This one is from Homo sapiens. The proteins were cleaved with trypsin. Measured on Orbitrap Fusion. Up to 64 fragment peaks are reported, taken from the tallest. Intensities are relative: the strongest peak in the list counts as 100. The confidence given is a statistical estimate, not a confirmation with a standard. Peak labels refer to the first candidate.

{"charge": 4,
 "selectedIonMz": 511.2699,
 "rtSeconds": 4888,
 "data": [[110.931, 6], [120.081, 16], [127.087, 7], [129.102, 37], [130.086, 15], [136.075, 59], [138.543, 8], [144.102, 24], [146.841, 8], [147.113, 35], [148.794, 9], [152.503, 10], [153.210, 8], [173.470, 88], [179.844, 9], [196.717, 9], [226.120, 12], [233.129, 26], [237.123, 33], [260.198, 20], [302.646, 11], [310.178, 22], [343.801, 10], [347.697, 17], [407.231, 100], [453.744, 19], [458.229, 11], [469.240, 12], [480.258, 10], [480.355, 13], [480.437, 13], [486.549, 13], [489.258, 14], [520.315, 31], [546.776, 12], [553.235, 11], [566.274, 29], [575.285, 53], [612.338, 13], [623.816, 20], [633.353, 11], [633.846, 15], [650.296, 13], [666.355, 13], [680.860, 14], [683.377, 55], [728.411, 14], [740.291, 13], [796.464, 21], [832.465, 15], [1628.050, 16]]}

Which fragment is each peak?
y1 +K at 147.113, y2 +Y at 310.178, y3 +P at 407.231, y4 +L at 520.315, y5 +Y at 683.377, y6 +L at 796.464, b2²⁺ +KK at 129.102, b7²⁺ at 347.697, b9²⁺ +PD at 453.744, b10²⁺ +A at 489.258, b11²⁺ +D at 546.776, b12²⁺ +G at 575.285, b13²⁺ +P at 623.816, y1-NH3 at 130.086, y5-NH3 at 666.355, b10-H2O²⁺ at 480.258, b12-H2O²⁺ at 566.274, imm. Y at 136.075

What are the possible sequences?
KKGEPGPPDADGPLYLPYK (prob. 99%)

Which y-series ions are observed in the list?
y1, y2, y3, y4, y5 and y6.